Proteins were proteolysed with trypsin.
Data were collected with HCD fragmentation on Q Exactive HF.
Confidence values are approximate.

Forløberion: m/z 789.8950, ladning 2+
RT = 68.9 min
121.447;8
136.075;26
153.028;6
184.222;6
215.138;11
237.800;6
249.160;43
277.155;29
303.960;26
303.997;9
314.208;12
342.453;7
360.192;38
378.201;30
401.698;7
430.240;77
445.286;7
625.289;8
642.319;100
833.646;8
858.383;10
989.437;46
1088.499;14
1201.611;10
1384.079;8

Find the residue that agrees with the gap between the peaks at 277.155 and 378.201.
The observed gap, 101.046, agrees with the residue mass of threonine (T), 101.048.

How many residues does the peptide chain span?
A total of 14 residues.

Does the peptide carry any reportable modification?
No, nothing to report.

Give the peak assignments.
136.075 [Y immonium], 215.138 [internal TL], 249.160 [a2], 277.155 [b2], 314.208 [internal TLV], 360.192 [b3-H2O], 378.201 [b3], 430.240 [y4], 625.289 [y6-NH3], 642.319 [y6], 858.383 [y8], 989.437 [y9], 1088.499 [y10]

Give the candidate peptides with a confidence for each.
LYTLVMTDPDAPSR, 99%

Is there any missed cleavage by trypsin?
Zero missed sites.

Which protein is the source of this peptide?
Phosphatidylethanolamine-binding protein 1 (PEBP1, A0ABI7Z938), residues 106 to 119.

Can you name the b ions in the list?
b2 and b3.

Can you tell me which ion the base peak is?
m/z 642.319 is due to y6, that is, the last 6 residues (PDAPSR), charge 1+.